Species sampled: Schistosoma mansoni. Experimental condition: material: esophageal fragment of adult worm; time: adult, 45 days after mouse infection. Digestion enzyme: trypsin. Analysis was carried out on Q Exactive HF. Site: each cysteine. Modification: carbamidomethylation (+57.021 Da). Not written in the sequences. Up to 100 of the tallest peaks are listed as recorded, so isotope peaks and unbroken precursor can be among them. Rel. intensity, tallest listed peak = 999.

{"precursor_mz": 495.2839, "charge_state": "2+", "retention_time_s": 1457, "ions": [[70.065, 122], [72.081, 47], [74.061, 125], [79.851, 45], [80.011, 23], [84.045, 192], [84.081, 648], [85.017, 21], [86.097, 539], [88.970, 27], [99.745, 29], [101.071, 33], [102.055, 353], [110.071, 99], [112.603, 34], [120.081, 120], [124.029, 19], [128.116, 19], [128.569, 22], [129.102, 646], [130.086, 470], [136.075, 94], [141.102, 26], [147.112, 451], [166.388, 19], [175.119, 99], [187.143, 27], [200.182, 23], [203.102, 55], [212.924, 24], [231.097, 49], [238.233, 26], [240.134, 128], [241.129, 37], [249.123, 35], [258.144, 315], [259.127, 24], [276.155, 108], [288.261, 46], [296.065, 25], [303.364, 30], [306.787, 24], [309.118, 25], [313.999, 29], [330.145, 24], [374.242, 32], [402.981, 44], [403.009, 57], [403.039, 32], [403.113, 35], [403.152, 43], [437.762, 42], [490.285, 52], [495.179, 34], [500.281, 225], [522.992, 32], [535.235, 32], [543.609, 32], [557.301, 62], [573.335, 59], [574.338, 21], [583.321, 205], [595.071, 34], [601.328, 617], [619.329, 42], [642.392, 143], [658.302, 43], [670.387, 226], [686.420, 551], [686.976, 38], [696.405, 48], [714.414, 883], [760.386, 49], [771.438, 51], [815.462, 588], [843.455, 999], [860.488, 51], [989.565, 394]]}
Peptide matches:
  TRIETLEK | 50%
  TRLETLEK | 50%
Measured neutral mass: 988.553 Da
Matched peaks, taking the likeliest candidate: y1 147.11; y2 276.16; y4 490.29; y5 619.33; b4 500.28; b5 601.33; b6 714.41; b7 843.46; y1-H2O 129.10; y1-NH3 130.09; y2-H2O 258.14; y2-NH3 259.13; b2-NH3 241.13; b5-H2O 583.32; b6-H2O 696.41; a1 74.06; a5 573.34; a6 686.42; a7 815.46; parent 989.57; int(ET-CO) 203.10; int(ET) 231.10; immonium E-H2O 84.05; immonium K-NH3 84.08; immonium L/I 86.10; immonium E 102.06; a5 M+1 574.34